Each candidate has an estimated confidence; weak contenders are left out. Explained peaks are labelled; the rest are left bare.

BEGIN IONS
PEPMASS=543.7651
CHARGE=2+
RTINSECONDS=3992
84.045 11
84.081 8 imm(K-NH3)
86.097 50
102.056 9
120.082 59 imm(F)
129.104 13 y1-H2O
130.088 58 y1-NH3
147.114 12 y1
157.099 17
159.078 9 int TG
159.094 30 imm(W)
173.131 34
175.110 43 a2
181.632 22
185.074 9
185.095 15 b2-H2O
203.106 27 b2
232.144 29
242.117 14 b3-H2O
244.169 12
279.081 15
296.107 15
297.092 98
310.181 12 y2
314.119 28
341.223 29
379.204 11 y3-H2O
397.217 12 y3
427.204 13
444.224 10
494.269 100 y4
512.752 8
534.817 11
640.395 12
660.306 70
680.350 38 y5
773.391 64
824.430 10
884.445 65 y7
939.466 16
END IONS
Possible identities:
1. TTGFWPSYK | secure, 99%
Calculated monoisotopic mass: 1085.5182 Da
Intensity explained: 47%
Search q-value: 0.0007
Precursor neutral mass: 1085.516 Da
Termini: one end was not made by the enzyme
Residues whose order the peaks leave open: G3-F4

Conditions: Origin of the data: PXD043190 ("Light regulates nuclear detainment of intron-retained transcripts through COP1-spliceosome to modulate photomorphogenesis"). Sample origin: Arabidopsis thaliana. The sample: genotype: DCS2 overexpression (YFP tag); treatment: immunoprecipitation bait DCS2 (YFP tag). The proteins were cleaved with trypsin. The peptide ions were fragmented by HCD; the mass spectrometer was Orbitrap Fusion.